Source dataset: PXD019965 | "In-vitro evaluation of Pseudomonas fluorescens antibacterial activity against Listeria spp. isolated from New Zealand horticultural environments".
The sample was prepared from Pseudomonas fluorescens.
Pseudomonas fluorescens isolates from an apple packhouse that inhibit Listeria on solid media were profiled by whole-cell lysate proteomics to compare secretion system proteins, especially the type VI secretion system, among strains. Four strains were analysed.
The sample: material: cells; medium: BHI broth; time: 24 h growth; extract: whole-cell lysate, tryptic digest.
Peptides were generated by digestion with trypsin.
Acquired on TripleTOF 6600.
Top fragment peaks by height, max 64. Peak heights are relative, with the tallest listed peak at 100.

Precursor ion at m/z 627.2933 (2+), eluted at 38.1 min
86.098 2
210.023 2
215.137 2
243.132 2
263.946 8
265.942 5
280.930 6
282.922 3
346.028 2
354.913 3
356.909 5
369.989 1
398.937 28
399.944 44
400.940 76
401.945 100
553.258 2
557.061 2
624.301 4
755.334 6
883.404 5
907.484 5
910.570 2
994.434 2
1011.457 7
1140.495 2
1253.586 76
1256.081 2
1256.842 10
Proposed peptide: IEQQMANYEK, fairly confident
Mods: none
Molecular formula: C53H84N14O19S
Monoisotopic mass: 1252.5758 Da
Residues whose order the peaks leave open: N7-K10
Fragment ions: imm(L/I) at 86.10; a2 at 215.14; b2 at 243.13; y4 at 553.26; y5 at 624.30; y6 at 755.33; y7 at 883.40; y8-NH3 at 994.43; y8 at 1011.46; y9 at 1140.50; precursor at 1253.59